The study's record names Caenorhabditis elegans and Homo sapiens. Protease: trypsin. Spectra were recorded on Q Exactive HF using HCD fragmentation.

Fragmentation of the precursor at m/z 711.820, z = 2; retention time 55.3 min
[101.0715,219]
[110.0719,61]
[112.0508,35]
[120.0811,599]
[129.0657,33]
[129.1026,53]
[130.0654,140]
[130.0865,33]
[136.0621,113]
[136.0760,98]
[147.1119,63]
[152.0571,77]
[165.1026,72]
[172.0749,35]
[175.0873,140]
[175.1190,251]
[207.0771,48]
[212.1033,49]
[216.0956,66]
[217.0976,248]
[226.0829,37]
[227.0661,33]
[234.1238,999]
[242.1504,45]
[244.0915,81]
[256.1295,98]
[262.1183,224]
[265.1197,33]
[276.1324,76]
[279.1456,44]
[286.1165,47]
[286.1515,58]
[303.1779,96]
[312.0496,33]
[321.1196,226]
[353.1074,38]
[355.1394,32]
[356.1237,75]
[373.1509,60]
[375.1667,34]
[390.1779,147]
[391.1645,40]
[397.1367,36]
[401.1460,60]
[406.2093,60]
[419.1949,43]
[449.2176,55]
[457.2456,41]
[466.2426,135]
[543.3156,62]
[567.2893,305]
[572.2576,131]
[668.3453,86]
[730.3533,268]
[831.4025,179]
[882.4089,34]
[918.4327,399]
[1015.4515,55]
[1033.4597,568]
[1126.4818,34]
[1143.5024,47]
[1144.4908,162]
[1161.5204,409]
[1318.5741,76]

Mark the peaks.
101.0715 Imm-Q, 120.0811 Imm-F, 136.0760 Imm-Y, 175.1190 y1, 234.1238 a2, 244.0915 QD internal, 262.1183 b2, 265.1197 TY internal, 276.1324 FQ internal, 286.1515 y2-NH3, 303.1779 y2, 373.1509 b3-NH3, 390.1779 b3, 391.1645 FQD internal, 449.2176 y3-NH3, 466.2426 y3, 567.2893 y4, 572.2576 y9-H2O++, 730.3533 y5, 831.4025 y6, 918.4327 y7, 1015.4515 y8-H2O, 1033.4597 y8, 1143.5024 y9-H2O, 1144.4908 y9-NH3, 1161.5204 y9

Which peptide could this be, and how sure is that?
1) NFQDSTYTYQR, high

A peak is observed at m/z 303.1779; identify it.
The peak at m/z 303.1779 is the ion y2, which here means the last 2 residues (QR), charge 1+.

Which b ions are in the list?
b2 and b3.

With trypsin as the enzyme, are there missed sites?
Zero missed sites.

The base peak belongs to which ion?
That peak, m/z 234.1238, is a2: the first 2 residues (NF), charge 1+, minus CO.